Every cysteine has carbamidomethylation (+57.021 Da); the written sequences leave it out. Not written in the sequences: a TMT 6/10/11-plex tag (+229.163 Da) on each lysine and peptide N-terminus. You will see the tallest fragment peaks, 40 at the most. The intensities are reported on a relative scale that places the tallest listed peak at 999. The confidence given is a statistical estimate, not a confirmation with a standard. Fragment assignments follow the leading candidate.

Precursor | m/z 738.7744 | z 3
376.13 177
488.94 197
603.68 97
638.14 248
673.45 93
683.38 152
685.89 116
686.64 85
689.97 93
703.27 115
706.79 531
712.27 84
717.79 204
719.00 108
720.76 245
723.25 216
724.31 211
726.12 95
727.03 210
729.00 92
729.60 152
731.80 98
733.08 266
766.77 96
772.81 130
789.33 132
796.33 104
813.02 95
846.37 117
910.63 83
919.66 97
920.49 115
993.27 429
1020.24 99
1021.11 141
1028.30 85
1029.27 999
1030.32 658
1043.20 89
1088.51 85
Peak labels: y1 = 376.13 | y4^2+ = 488.94 | y9^2+ = 766.77 | b5 = 683.38 | b6 = 796.33 | y5-NH3 = 1088.51
Potential peptides:
1. PNGANILVTEENKK: 65%
Neutral mass: 2213.301 Da

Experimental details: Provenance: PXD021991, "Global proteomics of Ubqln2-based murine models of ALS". Species in the dataset: Homo sapiens and Mus musculus. Sample details: material: hippocampus; tmt channels: Ubqln2 knockout and wild type littermates mixed; method: TMT10-plex SPS-MS3, Orbitrap Fusion; fraction: 9. Protease: trypsin. Ion dissociation was performed by CID. The fragment scans are low resolution (about ±0.5 m/z).